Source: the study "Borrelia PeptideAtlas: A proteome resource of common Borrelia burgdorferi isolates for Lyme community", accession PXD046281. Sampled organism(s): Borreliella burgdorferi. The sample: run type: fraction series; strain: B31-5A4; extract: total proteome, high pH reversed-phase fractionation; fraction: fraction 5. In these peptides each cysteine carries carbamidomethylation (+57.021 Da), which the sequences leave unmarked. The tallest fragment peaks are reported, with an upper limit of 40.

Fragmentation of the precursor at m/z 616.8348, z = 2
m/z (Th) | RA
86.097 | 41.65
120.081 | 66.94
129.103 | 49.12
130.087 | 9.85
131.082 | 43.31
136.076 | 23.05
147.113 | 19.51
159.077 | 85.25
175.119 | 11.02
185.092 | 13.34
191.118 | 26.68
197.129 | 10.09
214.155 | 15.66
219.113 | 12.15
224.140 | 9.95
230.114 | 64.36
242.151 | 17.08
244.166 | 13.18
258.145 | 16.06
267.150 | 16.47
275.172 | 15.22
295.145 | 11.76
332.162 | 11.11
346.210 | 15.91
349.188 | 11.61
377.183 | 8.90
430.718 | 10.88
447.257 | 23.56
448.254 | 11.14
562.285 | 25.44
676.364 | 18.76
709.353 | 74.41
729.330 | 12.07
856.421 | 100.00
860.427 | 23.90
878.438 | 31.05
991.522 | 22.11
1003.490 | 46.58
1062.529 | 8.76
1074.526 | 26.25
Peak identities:
- 86.097: imm(L/I)
- 878.438: y7
- 860.427: y7-H2O
- 991.522: y8
- 676.364: y6
- 242.151: b2
- 214.155: a2
- 448.254: y4
- 175.119: y1
- 430.718: y7-H2O++
- 224.140: b2-H2O
Peptide call: QLIW[+15.9949]IDTTAR
Probability: 0.99
Modified residues: oxidation on W4 | Formula: C55H89N15O17 | Theoretical neutral mass: 1231.6561 Da | Mass error: -0.8 ppm | Explained intensity: 20% | Backbone bonds with an ion: 5 of 9 | Precursor neutral mass: 1231.655 Da